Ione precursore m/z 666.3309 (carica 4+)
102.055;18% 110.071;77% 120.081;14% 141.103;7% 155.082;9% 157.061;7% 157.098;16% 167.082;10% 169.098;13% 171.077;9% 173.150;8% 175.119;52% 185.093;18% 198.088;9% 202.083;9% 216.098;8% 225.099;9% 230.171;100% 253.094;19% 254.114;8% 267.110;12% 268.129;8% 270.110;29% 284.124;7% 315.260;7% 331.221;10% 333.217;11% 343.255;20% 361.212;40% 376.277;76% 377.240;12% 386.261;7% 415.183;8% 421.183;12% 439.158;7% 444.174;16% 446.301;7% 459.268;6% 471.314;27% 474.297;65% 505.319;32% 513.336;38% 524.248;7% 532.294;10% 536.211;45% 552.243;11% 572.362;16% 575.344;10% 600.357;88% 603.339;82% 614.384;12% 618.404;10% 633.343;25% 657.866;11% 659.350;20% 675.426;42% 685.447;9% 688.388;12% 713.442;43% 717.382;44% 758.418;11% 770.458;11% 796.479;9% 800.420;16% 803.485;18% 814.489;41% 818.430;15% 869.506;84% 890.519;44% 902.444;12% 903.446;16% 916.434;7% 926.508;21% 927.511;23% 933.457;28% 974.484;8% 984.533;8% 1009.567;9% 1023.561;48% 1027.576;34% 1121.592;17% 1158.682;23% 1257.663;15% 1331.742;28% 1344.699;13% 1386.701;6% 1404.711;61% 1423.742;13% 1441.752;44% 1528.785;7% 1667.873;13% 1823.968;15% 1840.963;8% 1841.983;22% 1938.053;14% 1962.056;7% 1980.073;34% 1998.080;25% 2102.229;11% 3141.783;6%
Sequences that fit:
#1 [+229.1629]-MLENTDNSSPSTEHSQGLEK[+229.1629] | 0.99
Backbone bonds with an ion: 17 of 19; Source protein: Zinc finger CCCH-type antiviral protein 1-like (ZC3HAV1L, Q96H79); Location: 249-268; Measured neutral mass: 2661.294 Da
Annotation: Imm-E = 102.055 | Imm-H = 110.071 | intact tag = 230.171 | a1 = 333.217 | b1 = 361.212 | y1 = 376.277 | internal PSTE = 415.183 | a2 = 446.301 | b2 = 474.297 | y2 = 505.319 | internal PSTEH = 552.243 | a3 = 575.344 | b3 = 603.339 | y3 = 618.404 | y4 = 675.426 | b4 = 717.382 | b5-H2O = 800.420 | y5 = 803.485 | b5 = 818.430 | y6 = 890.519 | b6-NH3 = 916.434 | b6 = 933.457 | y7-H2O = 1009.567 | y7 = 1027.576 | y9 = 1257.663 | y10 = 1344.699 | y11-H2O = 1423.742 | y11 = 1441.752 | y12 = 1528.785

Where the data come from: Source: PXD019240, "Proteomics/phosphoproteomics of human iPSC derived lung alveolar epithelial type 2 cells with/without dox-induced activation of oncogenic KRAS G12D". Source organism: Homo sapiens. Experimental condition: strain: iPSC line with NKX2-1 GFP and SFTPC tdTomato reporters; material: iPSC-derived alveolar epithelial type 2 cells; genotype: doxycycline-inducible KRAS G12D in AAVS1; extract: whole proteome; tmt mix: doxycycline vs vehicle. Enzymatic digestion was performed using trypsin. Note that the instrument was Q Exactive HF-X. Fragment m/z values are singly charged equivalents where a charge could be assigned, and as recorded otherwise.